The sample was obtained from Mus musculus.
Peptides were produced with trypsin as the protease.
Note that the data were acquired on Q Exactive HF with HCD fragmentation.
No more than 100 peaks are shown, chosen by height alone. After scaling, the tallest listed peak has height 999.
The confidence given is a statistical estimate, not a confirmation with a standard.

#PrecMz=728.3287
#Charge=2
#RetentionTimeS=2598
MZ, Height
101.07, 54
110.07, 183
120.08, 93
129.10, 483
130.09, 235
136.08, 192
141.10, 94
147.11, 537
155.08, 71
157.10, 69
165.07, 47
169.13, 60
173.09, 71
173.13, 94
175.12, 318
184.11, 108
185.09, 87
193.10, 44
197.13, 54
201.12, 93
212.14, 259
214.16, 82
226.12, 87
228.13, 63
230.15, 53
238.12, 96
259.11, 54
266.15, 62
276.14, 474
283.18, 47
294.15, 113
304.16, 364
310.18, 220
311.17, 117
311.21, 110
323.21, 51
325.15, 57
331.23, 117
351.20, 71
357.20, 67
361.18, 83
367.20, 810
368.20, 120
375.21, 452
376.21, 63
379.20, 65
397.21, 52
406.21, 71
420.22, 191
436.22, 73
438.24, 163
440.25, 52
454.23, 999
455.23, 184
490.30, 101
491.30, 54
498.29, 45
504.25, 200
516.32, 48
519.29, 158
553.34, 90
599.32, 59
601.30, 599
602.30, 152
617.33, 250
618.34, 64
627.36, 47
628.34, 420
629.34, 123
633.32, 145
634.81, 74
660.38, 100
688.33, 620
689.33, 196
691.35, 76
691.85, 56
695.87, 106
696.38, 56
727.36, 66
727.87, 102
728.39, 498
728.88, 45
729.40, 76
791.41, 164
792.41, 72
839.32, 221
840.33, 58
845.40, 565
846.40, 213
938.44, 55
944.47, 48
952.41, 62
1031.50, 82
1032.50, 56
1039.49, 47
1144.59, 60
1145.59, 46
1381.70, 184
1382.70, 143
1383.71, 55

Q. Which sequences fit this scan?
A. M[Oxidation]KVELC[Trioxidation]SFSGYK 90%

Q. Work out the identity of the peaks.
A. imm(F) = 120.08, y1-18 = 129.10, y1-17 = 130.09, imm(Y) = 136.08, y1 = 147.11, b2-64 = 212.14, b2-17 = 259.11, b2 = 276.14, y2 = 310.18, b3-64 = 311.21, b3-18 = 357.20, y3 = 367.20, y3 M+1 = 368.20, b3 = 375.21, b3 M+1 = 376.21, y4-18 = 436.22, b4-64 = 440.25, y4 = 454.23, y4 M+1 = 455.23, b4 = 504.25, b5-64 = 553.34, b5-18 = 599.32, y5 = 601.30, y5 M+1 = 602.30, b5 = 617.33, b5 M+1 = 618.34, y6 = 688.33, y6 M+1 = 689.33, y7 = 839.32, y7 M+1 = 840.33, y8 = 952.41

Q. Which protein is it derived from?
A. Large ribosomal subunit protein eL24 (Rpl24, Q8BP67), residues 1 to 12.

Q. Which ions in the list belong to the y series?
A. y1, y2, y3, y4, y5, y6, y7 and y8.

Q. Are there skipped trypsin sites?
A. Uncut after K2; total 1.

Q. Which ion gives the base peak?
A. The ion at m/z 454.23 is y4, corresponding to the last 4 residues (SGYK), charge 1+.